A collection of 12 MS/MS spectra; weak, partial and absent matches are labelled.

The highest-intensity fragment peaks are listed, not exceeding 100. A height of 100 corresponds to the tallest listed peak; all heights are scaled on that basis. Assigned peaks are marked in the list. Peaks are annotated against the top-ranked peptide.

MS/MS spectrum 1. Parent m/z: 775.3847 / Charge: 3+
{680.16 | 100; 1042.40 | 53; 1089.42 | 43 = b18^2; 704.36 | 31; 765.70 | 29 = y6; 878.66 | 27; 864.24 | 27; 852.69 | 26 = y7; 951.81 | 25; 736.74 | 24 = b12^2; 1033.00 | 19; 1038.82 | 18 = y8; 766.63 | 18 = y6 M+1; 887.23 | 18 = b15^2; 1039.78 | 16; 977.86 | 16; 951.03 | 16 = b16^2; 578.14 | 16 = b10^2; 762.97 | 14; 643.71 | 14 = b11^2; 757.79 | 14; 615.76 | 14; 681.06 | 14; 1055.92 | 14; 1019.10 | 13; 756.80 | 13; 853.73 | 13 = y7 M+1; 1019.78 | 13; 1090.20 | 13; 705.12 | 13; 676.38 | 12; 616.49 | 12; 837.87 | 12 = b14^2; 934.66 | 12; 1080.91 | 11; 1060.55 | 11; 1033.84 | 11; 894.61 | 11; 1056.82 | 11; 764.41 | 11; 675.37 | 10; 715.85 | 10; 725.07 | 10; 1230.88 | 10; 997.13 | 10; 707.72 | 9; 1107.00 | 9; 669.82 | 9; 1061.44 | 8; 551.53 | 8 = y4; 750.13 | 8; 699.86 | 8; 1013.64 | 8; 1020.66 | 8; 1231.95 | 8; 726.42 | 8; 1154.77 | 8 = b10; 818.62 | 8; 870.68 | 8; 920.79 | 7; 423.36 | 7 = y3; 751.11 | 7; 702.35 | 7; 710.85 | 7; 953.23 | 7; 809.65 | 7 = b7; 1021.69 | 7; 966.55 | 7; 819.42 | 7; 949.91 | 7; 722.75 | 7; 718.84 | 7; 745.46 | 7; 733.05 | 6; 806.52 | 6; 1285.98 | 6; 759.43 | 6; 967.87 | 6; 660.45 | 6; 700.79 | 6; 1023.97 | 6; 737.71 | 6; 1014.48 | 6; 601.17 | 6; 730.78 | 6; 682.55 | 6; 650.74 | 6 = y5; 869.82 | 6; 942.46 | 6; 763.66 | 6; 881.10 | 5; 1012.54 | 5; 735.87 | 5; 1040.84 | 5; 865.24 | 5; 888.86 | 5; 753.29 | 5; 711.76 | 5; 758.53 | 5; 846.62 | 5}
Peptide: RPVEEVVSEEMWSDVQYLK picked at isotope +1, very strong
Calculated monoisotopic mass: 2322.1202 Da
Intensity explained: 23%

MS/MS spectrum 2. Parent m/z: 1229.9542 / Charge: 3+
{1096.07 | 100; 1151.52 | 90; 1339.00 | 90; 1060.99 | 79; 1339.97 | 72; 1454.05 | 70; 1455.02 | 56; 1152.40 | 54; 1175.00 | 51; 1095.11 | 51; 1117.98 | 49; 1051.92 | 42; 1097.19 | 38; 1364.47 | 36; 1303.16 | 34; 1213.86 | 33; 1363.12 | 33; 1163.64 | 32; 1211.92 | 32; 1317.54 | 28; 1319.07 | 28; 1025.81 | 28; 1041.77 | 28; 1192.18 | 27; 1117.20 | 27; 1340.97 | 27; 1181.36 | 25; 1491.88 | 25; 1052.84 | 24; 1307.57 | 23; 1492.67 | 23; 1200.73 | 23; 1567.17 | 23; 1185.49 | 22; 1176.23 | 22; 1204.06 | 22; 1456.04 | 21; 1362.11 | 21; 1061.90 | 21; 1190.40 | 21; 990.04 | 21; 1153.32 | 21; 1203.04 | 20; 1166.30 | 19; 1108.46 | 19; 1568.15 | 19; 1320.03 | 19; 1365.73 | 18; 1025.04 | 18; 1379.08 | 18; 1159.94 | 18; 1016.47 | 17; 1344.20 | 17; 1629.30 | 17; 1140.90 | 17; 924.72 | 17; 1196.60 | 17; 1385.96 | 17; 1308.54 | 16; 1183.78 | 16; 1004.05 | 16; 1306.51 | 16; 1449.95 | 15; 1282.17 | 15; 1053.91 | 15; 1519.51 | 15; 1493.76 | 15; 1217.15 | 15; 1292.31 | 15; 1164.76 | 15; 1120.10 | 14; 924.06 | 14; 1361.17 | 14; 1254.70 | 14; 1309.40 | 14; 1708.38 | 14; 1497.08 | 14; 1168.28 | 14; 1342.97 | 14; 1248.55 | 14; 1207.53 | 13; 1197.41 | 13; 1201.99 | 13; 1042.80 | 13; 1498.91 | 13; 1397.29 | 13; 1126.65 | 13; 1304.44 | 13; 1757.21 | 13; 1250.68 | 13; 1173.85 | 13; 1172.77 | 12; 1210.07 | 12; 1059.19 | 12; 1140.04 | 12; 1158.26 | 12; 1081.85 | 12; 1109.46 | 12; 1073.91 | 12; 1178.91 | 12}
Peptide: unknown

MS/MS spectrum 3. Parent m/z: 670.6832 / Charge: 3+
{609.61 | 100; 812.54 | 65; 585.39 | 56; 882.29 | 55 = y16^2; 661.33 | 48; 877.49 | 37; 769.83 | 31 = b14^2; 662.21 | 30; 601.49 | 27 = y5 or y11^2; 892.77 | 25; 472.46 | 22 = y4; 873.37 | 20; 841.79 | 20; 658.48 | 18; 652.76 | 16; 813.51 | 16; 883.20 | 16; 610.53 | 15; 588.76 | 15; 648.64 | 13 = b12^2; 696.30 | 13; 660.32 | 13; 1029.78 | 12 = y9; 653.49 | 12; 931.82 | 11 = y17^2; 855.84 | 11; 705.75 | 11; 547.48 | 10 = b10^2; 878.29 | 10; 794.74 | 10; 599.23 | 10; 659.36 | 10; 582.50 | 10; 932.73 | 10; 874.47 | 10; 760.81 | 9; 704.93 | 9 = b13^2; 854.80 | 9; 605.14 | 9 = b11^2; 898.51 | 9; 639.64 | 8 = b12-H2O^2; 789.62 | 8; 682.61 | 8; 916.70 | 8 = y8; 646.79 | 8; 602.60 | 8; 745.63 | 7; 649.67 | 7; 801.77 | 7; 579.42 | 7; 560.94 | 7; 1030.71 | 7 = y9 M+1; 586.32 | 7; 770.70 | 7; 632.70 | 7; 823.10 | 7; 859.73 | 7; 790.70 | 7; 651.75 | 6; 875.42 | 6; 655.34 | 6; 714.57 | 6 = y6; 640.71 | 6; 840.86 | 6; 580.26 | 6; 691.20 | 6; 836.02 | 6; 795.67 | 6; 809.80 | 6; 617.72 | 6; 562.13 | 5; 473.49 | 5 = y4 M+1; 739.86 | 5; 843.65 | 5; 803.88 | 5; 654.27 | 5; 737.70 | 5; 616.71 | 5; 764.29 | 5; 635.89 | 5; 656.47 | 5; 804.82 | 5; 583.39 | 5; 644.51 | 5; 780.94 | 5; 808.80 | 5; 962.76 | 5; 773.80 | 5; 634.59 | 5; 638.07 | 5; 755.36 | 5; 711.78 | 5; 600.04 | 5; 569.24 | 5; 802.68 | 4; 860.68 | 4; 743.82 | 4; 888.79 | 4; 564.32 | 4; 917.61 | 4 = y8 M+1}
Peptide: FVPDHIVGDLDSIEPSIR picked at isotope +1, very strong
Calculated monoisotopic mass: 2008.0266 Da
Intensity explained: 20%

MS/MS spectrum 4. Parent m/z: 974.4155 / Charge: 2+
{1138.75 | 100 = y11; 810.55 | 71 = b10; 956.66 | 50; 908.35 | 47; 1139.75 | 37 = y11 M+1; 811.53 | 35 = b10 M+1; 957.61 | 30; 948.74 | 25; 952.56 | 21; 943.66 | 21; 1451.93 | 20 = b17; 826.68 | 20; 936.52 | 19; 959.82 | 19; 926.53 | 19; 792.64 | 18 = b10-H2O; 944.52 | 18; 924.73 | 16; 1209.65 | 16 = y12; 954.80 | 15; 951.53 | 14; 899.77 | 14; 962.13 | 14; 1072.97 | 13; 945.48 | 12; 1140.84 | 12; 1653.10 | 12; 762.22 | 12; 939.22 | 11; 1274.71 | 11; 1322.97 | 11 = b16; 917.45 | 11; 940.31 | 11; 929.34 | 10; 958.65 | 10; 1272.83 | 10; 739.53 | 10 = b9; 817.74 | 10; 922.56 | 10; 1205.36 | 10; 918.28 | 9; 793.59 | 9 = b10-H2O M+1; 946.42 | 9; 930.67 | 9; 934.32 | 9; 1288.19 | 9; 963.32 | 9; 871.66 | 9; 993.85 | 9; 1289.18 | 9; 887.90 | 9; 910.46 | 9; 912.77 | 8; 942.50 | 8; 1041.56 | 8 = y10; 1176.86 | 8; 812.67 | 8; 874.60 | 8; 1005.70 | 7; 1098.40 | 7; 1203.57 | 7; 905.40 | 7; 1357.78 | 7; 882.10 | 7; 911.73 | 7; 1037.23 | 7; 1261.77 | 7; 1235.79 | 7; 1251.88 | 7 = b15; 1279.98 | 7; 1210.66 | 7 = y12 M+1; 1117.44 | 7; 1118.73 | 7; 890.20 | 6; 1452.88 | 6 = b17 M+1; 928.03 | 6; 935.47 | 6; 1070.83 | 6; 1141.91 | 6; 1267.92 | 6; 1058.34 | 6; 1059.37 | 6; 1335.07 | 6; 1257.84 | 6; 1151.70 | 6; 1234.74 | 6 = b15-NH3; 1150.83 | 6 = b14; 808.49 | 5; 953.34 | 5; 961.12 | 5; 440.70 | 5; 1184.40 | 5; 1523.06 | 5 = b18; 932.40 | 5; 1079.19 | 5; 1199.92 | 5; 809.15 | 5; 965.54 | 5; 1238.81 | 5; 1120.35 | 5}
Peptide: QAPPSGGGSAPGGETAEAEYD, moderate

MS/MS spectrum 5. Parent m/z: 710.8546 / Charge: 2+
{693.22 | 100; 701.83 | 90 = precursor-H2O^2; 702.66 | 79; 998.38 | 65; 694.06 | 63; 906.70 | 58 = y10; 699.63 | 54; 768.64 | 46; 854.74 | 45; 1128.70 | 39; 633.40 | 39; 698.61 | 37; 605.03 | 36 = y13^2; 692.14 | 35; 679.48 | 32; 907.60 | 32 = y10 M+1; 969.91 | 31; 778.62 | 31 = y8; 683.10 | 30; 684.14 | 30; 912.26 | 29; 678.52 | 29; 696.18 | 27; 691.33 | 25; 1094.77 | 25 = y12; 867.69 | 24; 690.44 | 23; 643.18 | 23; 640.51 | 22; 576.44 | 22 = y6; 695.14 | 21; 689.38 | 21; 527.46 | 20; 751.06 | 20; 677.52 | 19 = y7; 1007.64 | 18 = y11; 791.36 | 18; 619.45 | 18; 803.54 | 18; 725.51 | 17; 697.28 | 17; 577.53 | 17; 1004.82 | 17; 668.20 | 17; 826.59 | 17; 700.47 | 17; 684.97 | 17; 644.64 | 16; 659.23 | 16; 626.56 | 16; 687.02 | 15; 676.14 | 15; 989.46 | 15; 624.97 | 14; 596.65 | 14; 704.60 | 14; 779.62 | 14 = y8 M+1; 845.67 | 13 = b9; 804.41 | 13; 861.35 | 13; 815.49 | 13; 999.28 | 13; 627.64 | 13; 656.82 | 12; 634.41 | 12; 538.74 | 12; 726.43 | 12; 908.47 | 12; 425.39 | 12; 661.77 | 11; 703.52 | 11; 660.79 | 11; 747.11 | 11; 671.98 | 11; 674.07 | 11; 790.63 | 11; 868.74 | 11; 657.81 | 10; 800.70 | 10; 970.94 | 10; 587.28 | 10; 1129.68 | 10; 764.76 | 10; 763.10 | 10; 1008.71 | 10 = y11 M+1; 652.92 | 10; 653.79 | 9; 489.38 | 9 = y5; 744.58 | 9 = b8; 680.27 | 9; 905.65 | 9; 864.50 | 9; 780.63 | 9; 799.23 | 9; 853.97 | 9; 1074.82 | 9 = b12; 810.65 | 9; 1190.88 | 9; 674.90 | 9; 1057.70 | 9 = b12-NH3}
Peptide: VLNSTGATTSAAN[Deamidated]GR, strong
Calculated monoisotopic mass: 1419.6954 Da
Precursor error: -0.5 ppm
Intensity explained: 19%

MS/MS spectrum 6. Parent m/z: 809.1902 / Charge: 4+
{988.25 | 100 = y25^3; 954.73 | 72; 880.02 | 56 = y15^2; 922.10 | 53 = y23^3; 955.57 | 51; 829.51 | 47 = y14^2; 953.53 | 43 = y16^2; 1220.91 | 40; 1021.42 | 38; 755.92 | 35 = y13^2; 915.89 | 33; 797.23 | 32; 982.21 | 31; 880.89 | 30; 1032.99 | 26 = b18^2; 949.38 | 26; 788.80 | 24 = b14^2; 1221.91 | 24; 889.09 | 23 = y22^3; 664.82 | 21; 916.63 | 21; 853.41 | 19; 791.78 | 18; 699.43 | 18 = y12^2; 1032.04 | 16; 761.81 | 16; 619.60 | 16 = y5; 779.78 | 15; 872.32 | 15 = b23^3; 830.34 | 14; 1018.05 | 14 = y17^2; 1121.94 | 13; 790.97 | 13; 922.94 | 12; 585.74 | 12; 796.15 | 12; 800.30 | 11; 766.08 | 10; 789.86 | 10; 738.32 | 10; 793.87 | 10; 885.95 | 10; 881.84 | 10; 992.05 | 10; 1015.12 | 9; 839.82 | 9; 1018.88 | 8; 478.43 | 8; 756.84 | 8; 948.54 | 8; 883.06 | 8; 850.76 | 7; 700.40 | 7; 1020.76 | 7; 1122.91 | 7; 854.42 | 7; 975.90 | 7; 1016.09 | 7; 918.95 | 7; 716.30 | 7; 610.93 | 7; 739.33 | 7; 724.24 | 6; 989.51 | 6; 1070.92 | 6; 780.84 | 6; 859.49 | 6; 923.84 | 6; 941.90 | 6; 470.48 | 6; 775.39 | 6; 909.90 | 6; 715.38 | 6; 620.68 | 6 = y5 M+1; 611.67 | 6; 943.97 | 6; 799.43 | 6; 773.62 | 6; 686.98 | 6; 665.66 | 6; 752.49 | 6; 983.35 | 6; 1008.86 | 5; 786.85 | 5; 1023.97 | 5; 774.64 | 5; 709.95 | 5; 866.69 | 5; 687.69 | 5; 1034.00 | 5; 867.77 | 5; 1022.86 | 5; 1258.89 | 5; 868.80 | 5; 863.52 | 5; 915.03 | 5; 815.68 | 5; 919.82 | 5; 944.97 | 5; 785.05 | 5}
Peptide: TAVVVVDKEEQEFTFLN[Deamidated]LPEKPVPSFLR picked at isotope +1, strong
Calculated monoisotopic mass: 3231.7067 Da
Intensity explained: 32%

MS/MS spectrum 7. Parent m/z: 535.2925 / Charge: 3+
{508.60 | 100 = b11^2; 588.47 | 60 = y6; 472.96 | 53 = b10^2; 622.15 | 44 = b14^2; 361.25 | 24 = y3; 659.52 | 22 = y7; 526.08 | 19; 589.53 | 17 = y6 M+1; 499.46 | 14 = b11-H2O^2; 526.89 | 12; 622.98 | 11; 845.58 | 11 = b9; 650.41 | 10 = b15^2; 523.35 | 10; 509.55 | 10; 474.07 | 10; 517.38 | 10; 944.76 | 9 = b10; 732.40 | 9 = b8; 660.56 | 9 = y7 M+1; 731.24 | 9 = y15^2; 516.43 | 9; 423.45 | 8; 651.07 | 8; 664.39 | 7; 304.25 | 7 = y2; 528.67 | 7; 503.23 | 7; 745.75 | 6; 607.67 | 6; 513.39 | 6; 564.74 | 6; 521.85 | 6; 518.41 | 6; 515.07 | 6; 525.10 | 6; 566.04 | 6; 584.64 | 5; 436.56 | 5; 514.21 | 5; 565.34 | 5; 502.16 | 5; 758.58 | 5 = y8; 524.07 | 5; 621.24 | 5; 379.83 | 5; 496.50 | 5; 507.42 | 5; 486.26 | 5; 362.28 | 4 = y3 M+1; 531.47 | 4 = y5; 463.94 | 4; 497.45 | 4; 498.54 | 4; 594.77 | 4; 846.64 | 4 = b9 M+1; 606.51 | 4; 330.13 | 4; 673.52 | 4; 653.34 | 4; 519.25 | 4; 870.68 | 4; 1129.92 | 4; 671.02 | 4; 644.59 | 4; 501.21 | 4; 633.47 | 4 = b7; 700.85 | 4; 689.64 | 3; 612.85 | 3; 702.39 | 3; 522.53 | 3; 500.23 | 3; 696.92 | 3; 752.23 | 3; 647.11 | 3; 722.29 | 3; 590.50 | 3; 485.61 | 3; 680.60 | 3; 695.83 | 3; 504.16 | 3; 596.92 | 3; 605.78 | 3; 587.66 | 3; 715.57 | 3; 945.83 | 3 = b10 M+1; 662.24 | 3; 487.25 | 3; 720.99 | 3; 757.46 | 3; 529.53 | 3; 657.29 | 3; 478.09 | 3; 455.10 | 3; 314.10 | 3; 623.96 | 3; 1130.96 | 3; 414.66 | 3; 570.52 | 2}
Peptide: AASNAAFVLVAGGLGER picked at isotope +1, very strong
Calculated monoisotopic mass: 1601.8526 Da
Intensity explained: 52%

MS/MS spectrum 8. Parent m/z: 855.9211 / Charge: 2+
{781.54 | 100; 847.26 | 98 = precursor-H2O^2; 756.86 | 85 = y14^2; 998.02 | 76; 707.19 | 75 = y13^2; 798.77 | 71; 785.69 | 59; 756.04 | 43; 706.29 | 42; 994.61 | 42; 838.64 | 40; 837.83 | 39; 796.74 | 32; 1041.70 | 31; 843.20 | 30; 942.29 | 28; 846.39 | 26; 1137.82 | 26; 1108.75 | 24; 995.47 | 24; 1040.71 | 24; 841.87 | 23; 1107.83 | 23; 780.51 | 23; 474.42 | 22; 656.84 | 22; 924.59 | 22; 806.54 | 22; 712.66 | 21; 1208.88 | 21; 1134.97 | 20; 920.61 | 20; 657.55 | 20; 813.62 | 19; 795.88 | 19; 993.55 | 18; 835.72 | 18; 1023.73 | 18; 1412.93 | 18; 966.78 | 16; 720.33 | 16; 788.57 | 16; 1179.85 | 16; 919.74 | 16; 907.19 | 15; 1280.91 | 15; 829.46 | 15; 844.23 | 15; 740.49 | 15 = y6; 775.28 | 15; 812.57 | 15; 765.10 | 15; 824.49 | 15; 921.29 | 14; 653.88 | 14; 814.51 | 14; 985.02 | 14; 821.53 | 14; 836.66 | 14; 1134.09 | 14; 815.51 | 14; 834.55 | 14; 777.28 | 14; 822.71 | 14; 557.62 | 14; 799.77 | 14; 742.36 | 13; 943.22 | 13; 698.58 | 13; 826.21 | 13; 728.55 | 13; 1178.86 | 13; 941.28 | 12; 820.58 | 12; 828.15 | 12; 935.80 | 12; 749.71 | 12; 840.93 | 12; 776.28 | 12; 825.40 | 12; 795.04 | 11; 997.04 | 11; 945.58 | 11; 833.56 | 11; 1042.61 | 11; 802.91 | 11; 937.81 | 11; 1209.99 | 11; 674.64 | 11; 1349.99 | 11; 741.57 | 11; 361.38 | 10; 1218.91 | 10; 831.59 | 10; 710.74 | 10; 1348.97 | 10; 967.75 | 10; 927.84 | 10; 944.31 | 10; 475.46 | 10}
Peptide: QAVGFANGLLDDEFSK, very weak

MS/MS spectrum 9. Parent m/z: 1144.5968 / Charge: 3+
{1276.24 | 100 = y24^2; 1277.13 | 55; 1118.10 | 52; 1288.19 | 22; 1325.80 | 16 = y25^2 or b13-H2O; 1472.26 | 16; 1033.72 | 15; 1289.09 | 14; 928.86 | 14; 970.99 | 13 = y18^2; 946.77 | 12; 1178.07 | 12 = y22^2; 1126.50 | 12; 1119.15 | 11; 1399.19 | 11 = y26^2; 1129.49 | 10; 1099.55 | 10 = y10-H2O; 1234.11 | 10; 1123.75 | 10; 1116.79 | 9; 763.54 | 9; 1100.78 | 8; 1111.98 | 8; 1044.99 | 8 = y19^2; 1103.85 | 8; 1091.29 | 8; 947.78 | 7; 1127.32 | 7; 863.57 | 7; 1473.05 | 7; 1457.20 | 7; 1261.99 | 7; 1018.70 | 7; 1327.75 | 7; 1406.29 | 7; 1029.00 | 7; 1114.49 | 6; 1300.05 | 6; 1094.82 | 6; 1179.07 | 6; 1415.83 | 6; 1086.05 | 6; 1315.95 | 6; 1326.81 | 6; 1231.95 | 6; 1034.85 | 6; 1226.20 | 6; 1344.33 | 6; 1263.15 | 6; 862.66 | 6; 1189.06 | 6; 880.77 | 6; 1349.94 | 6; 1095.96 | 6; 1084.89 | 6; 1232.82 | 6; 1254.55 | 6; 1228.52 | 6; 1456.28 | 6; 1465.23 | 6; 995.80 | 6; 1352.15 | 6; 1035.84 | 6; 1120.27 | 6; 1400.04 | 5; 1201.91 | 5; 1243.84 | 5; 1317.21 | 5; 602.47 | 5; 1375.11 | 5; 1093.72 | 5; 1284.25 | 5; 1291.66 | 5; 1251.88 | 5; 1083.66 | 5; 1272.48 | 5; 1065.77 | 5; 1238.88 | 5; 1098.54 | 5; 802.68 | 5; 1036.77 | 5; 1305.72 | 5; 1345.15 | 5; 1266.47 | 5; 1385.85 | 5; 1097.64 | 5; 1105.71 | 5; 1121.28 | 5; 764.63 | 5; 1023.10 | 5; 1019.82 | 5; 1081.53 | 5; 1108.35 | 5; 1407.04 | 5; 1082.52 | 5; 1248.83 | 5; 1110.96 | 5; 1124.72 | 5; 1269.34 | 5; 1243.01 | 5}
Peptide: EGFGENFVPVGPLFPLKGEAIDSTGLQEVN[Deamidated]LR picked at isotope +1, weak; EGFGENFVPVGPLFPLKGEAIDSTGLQEVNLR picked at isotope +2, very weak; EGFGENFVPVGPLFPLKGEAIDSTGLQ[Deamidated]EVNLR picked at isotope +1, very weak

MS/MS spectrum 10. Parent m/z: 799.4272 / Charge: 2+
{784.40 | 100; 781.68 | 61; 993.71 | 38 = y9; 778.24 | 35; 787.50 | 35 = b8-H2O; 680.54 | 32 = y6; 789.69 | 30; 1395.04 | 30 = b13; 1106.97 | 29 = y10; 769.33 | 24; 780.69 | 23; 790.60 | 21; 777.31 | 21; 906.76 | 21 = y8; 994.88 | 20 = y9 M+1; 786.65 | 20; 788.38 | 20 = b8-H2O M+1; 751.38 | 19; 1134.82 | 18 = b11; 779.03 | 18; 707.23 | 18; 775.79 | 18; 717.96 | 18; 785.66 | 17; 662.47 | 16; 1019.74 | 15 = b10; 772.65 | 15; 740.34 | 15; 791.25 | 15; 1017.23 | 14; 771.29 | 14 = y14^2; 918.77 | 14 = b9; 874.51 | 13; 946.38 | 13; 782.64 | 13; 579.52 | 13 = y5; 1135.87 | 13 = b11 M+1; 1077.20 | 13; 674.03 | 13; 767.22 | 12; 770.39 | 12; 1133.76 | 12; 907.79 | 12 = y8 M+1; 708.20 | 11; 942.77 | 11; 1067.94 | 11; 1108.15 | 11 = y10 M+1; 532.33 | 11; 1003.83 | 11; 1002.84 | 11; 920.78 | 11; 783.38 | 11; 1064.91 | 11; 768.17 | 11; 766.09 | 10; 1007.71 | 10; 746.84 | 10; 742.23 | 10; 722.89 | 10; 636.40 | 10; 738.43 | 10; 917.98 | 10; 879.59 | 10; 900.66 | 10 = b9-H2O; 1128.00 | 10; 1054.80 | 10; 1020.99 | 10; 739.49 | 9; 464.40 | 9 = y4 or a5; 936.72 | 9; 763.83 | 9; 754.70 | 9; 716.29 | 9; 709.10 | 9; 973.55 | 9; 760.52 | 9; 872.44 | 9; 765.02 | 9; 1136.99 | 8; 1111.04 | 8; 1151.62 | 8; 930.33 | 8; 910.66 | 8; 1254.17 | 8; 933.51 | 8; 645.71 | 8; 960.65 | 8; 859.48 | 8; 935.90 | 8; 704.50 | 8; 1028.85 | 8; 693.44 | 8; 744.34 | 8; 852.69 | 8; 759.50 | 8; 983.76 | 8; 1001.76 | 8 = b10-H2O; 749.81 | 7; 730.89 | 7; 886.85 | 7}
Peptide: GEASFLSLLTDFIGK, very strong
Calculated monoisotopic mass: 1596.8399 Da
Precursor error: -0.0 ppm
Intensity explained: 25%
Peptide ends: one end was not made by the enzyme

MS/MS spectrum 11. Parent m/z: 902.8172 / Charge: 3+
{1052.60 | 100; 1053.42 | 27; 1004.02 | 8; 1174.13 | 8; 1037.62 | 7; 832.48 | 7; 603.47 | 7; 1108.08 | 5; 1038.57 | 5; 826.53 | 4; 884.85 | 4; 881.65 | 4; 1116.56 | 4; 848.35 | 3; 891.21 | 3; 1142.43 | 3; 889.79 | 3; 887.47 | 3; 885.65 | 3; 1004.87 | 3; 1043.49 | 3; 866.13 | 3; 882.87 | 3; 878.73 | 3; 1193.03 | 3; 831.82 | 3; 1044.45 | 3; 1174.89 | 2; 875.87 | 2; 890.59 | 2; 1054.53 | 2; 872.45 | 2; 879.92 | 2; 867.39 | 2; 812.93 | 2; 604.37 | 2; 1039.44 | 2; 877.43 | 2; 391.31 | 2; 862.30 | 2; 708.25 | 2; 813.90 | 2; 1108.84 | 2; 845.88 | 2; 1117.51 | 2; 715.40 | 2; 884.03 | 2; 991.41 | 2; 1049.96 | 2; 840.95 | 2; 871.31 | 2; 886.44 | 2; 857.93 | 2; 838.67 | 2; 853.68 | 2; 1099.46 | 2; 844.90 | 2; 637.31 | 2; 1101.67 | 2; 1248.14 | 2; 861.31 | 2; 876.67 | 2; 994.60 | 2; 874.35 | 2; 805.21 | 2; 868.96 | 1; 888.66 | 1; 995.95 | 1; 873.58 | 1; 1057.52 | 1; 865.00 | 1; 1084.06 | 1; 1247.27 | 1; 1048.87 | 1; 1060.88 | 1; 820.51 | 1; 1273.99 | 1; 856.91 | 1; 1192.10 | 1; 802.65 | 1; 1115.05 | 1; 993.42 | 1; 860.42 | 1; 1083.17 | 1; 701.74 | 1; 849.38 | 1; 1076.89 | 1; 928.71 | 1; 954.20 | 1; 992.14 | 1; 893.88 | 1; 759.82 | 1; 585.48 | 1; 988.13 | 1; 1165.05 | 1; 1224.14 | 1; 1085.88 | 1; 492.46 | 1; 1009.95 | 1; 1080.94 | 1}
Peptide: no confident match

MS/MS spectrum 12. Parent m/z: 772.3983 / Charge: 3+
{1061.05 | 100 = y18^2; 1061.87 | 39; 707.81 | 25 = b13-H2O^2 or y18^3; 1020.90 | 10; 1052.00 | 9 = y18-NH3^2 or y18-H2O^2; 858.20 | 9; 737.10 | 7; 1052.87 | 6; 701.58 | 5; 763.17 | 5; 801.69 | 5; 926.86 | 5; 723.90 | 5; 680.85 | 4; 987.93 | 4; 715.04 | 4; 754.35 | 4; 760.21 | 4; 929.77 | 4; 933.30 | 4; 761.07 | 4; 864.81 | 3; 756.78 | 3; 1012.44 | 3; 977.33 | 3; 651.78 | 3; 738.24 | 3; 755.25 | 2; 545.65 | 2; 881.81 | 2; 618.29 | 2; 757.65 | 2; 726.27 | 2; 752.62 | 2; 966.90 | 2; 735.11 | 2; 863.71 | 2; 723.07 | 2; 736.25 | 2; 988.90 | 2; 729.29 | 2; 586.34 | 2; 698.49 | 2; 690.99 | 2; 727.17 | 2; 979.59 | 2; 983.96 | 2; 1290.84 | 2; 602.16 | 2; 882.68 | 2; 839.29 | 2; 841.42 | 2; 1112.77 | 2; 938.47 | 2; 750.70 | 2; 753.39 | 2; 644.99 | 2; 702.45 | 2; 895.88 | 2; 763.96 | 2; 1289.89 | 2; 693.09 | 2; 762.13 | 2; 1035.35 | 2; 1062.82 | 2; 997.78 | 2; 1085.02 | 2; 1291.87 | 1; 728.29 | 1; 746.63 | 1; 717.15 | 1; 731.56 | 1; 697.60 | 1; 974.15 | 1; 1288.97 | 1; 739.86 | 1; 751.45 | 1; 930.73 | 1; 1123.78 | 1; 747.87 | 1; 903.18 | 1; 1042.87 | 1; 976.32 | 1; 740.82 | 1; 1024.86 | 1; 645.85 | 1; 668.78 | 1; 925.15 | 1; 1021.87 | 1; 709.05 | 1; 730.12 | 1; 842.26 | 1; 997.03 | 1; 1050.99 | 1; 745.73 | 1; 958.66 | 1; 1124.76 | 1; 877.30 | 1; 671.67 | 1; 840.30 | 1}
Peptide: GHPGTHEFLLLDDGKWQHVK picked at isotope +1, very strong
Calculated monoisotopic mass: 2313.1654 Da
Intensity explained: 34%

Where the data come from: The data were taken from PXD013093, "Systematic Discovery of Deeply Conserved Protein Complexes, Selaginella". Biological source: Selaginella moellendorffii. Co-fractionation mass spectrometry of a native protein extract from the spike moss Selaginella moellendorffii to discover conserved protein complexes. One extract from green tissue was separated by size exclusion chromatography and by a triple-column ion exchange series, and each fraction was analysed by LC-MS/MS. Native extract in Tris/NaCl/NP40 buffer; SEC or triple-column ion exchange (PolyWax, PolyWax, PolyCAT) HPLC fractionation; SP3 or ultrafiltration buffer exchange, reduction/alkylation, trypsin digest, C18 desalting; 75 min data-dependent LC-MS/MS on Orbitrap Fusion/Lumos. Protease for the digest: trypsin. Data were collected on Orbitrap Fusion Lumos. Fragment masses are of low resolution, good to about 0.5 m/z.